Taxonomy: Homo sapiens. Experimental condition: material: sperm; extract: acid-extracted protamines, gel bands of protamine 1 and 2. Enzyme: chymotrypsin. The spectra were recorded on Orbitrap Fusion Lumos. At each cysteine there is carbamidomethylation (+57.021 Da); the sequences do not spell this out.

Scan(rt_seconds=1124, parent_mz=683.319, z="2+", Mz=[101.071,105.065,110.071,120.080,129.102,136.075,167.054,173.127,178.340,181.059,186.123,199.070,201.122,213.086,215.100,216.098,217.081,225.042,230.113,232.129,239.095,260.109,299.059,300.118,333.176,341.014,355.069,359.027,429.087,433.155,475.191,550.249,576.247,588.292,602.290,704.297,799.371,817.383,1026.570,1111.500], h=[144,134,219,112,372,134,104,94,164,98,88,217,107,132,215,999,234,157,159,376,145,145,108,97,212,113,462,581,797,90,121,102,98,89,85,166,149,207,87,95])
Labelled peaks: 232.129 y2 +NV, 333.176 y3 +T, 216.098 b2 +SQ, 475.191 b4 +MQ, 576.247 b5 +T, 704.297 b6 +Q, 817.383 b7 +I, 215.100 y2-NH3, 199.070 b2-NH3, 799.371 b7-H2O, 101.071 imm(Q)
Call: SQMQTQISETNV (confidence 99%)
PTMs: none; Chemical formula: C54H92N16O23S; Monoisotopic mass: 1364.6242 Da; Share of listed intensity explained: 35%; Bond coverage: 7 of 11; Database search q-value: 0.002; Source protein: Keratin, type II cytoskeletal 1 (KRT1, P04264); Location: 324-335; Species: Homo sapiens